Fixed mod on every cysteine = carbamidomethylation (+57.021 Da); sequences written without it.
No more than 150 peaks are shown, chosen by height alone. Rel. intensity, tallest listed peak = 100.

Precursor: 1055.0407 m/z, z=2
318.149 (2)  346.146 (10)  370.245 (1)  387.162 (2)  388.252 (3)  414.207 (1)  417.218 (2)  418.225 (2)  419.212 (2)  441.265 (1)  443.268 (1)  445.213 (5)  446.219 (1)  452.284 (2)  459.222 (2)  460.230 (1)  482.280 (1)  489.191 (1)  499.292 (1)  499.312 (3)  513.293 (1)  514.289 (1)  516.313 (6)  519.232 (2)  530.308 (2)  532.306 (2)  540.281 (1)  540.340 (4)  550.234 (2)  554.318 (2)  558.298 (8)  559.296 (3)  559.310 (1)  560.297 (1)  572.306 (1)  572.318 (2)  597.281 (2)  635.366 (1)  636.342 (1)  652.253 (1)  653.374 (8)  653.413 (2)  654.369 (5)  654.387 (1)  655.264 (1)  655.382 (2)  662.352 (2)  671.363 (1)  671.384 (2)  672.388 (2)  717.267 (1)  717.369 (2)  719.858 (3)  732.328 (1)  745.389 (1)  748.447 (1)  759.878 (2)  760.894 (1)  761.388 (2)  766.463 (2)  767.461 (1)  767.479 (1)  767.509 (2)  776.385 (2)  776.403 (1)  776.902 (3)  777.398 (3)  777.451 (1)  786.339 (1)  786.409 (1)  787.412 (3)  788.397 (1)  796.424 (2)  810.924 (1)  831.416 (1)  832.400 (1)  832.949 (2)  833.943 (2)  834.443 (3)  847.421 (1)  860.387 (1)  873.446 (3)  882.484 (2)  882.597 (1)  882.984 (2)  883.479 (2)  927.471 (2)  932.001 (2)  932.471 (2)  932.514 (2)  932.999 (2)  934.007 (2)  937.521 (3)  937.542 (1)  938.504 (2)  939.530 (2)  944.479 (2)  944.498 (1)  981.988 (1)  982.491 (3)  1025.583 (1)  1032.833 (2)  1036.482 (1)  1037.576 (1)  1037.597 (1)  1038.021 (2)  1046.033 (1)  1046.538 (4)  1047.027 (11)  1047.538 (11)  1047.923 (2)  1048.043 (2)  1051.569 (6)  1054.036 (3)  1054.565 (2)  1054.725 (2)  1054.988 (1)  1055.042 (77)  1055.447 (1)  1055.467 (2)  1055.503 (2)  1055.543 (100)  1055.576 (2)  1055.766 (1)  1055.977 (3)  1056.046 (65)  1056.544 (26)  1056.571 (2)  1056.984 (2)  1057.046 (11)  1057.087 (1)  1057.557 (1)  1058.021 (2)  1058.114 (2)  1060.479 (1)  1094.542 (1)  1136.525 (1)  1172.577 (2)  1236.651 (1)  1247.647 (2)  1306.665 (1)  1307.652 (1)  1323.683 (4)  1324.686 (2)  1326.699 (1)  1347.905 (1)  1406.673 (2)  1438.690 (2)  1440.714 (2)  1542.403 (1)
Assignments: 388.252 y3 | 516.313 y4 | 653.374 y5 | 766.463 y6 | 937.521 y8 | 1051.569 y9 | 1236.651 y11 | 1323.683 y12 | 662.352 y12^2+ | 1438.690 y13 | 719.858 y13^2+ | 776.403 y14^2+ | 832.949 y15^2+ | 882.484 y16^2+ | 932.001 y17^2+ | 346.146 b3 | 445.213 b4 | 558.298 b5 | 671.384 b6 | 786.409 b7 | 873.446 b8 | 944.479 b9 | 1172.577 b11 | 981.988 b18^2+ | 370.245 y3-H2O | 499.292 y4-NH3 | 636.342 y5-NH3 | 1306.665 y12-NH3 | 540.281 b5-H2O | 788.397 b15-H2O^2+ | 318.149 a3 | 417.218 a4 | 1046.033 prec-H2O^2+ | 1046.538 prec-NH3^2+ | 1055.042 prec^2+ | 387.162 SANN internal | 446.219 b4 iso1 | 767.461 y6 iso1 | 882.984 y16^2+ iso1 | 883.479 y16^2+ iso2 | 1324.686 y12 iso1
Top hit: MDVVILDSANNGNIHQQIK
Probability: 0.99
Other contenders: nothing close
Modified residues: none | Molecular formula: C89H149N27O30S | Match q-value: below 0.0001 | Measured neutral mass: 2108.067 Da | Residues the ladder does not order: M1-D2, G12-N13, Q17-I18

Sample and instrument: Material from Adineta vaga was analysed. The sample: material: whole animal soluble protein extract. Digestion: trypsin. What were the spectra measured on? timsTOF Pro.